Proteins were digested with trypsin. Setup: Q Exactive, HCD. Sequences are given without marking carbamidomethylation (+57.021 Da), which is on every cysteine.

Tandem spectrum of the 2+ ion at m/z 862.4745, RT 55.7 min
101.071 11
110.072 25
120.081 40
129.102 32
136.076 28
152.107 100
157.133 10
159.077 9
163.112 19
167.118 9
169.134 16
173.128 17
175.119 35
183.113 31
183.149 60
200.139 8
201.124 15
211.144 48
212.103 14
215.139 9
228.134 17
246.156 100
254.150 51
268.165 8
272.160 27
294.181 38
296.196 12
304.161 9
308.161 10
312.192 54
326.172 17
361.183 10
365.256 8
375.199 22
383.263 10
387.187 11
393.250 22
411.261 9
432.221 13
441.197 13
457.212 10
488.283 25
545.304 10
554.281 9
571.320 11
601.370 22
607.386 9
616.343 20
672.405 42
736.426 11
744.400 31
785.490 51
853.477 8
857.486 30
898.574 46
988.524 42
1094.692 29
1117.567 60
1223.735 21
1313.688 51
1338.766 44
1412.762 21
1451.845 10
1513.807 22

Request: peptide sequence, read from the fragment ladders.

A neutral mass of 1722.934 Da follows from the precursor at m/z 862.4745 with charge 2+.

y ladder, read from the C-terminal end, beginning with water plus a proton (19.018):
y1 175.119: +156.101 = R
y2 246.156: +71.037 = A
y3 361.183: +115.027 = D
y4 432.221: +71.038 = A
y5 545.304: +113.083 = L/I
y6 616.343: +71.039 = A
y7 744.400: +128.057 = Q
y8 857.486: +113.086 = L/I
y9 988.524: +131.038 = M
y10 1117.567: +129.043 = E
y ion 1313.688: +196.121 = maybe P + V; order not shown
y ion 1412.762: +99.074 = V
y ion 1513.807: +101.045 = T
The last y ion falls 210.13 short of MH+, which corresponds to maybe L/I + P; order not shown

From the N-terminus, the b series, with one proton (1.007) as its origin:
b2 211.144: +210.137 = maybe L/I + P; order not shown
b3 312.192: +101.048 = T
b4 411.261: +99.069 = V
b ion 607.386: +196.125 = maybe P + V; order not shown
b ion 736.426: +129.040 = E

Putting the steps together: [210.137]TV[196.125]EMLQALADAR. This is not a full sequence. Read L as L or I.

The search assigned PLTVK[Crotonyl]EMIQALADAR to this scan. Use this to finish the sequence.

PL accounts for the 210.137 gap (calc. 210.137).
K[Crotonyl] accounts for the 196.125 gap (calc. 196.121).
The peptide's calculated mass is 1722.934 Da.

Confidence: 90%
Matched peaks: 246.156: y2 | 1117.567: y10 | 183.149: a2 | 312.192: b3 | 1313.688: y11 | 211.144: b2 | 988.524: y9 | 294.181: b3-H2O | 175.119: y1 | 183.113: TV-H2O internal | 744.400: y7 | 857.486: y8 | 1513.807: y13 | 393.250: b4-H2O | 1412.762: y12 | 616.343: y6 | 173.128: TV-CO internal | 326.172: K[Crotonyl]E internal | 201.124: TV internal | 432.221: y4 | 296.196: VK[Crotonyl] internal | 736.426: b6 | 101.071: Imm-Q | 545.304: y5 | 457.212: K[Crotonyl]EM internal | 383.263: a4 | 361.183: y3 | 308.161: K[Crotonyl]E-H2O internal | 411.261: b4 | 215.139: LT internal | 607.386: b5 | 853.477: precursor-H2O++